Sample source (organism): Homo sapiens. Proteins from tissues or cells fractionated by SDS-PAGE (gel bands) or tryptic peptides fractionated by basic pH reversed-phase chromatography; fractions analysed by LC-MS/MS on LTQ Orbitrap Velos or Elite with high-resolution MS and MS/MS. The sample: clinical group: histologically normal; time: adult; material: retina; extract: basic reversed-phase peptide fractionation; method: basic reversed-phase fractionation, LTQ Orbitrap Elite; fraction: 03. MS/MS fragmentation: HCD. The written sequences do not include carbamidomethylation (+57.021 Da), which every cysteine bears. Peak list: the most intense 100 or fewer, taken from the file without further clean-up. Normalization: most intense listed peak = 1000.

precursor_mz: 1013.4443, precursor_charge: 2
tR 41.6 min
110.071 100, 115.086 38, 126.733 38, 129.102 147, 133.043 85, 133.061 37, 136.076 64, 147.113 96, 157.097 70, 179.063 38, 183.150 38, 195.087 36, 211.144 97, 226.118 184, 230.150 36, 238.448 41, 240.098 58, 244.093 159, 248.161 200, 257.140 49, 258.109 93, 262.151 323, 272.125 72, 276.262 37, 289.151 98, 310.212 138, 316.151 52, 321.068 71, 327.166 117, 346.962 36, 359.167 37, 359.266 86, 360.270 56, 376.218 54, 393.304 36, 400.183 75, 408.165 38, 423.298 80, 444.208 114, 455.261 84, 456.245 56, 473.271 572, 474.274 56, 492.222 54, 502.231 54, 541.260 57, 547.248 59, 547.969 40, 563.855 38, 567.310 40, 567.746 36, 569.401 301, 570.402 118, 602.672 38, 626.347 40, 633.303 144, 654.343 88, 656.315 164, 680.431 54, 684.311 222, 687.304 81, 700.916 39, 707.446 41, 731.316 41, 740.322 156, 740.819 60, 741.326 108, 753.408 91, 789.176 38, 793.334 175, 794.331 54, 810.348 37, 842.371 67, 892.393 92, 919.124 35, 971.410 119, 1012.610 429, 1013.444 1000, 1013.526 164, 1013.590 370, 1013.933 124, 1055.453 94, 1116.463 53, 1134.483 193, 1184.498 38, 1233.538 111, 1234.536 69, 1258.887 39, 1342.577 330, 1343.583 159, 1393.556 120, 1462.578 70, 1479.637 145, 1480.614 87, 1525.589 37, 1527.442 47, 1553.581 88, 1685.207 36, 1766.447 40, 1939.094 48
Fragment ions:
| m/z | ion |
|---|---|
| 147.11 | y1 +K |
| 248.16 | y2 +T |
| 376.22 | y3 +Q |
| 473.27 | y4 +P |
| 633.30 | y5 +C |
| 793.33 | y6 +C |
| 892.39 | y7 +V |
| 1055.45 | y8 +Y |
| 1184.50 | y9 +E |
| 1342.58 | y11 +GT |
| 1479.64 | y12 +H |
| 740.32 | y12 2+ |
| 157.10 | b2 +GV |
| 272.13 | b3 +D |
| 400.18 | b4 +Q |
| 547.25 | b5 +F |
| 684.31 | b6 +H |
| 842.37 | b8 +GT |
| 971.41 | b9 +E |
| 1134.48 | b10 +Y |
| 567.75 | b10 2+ |
| 230.15 | y2-H2O |
| 455.26 | y4-H2O |
| 456.25 | y4-NH3 |
| 731.32 | y12-H2O 2+ |
| 1116.46 | b10-H2O |
| 129.10 | a2 |
| 656.32 | a6 |
| 1013.44 | precursor 2+ |
| 195.09 | int. HG |
| 226.12 | int. PQ |
| 244.09 | int. DQ |
| 321.07 | int. CC |
| 327.17 | int. PQT |
| 110.07 | immonium H |
| 133.04 | immonium C(cam) |
| 136.08 | immonium Y |
| 474.27 | y4 M+1 |
| 740.82 | y12 2+ M+1 |
| 741.33 | y12 2+ M+2 |
| 794.33 | y6 M+1 |
| 1343.58 | y11 M+1 |
Top candidate: GVDQFHGTEYVCCPQTK (0.99)
Elemental formula: C86H128N24O29S2
Precursor error: +1.0 ppm
Matched intensity: 55%
Bond coverage: 14 of 16
Protein: Amyloid beta precursor like protein 2 (APLP2, Q06481)
Position in protein: 191-207
Taxon: Homo sapiens
Order taken from the database: G1-V2, G7-T8